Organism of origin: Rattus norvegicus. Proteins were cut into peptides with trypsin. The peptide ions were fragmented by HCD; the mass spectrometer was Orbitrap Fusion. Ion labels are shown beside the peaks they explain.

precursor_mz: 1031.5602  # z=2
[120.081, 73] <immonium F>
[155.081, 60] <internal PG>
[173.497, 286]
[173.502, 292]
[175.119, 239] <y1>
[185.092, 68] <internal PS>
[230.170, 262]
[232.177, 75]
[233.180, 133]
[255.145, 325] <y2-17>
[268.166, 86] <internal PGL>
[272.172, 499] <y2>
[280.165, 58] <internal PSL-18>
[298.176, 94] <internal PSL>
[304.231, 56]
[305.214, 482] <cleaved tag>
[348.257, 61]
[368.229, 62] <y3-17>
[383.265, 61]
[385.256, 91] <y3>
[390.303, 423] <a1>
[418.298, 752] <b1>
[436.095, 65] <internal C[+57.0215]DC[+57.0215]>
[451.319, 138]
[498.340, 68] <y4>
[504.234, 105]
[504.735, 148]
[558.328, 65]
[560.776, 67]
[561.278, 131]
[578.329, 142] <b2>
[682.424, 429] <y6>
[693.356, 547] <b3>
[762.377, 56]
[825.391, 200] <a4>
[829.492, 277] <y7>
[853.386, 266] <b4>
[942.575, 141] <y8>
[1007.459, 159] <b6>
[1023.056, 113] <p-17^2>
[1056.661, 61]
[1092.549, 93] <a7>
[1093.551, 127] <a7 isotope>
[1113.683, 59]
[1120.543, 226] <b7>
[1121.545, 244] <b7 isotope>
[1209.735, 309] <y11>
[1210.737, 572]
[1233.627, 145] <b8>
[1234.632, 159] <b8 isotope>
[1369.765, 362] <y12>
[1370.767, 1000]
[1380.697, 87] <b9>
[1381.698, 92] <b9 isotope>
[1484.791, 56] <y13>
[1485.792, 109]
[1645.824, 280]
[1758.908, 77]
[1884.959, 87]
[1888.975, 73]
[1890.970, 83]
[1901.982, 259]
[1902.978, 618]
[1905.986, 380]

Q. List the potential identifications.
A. [+304.2071]-LC[+57.0215]DC[+57.0215]PGLIFPSLLPR
Confidence: 99%
Runners-up: n/a

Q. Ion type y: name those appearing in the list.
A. y1, y2, y3, y4, y6, y7, y8, y11, y12 and y13.

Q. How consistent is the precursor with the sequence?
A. Using the theoretical m/z of 1031.5611, one obtains an error of -0.8 ppm.

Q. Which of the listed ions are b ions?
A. b1, b2, b3, b4, b6, b7, b8 and b9.

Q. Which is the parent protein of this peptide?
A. Guanine nucleotide-binding protein-like 1 (Gnl1, Q6MG06), residues 409 to 423.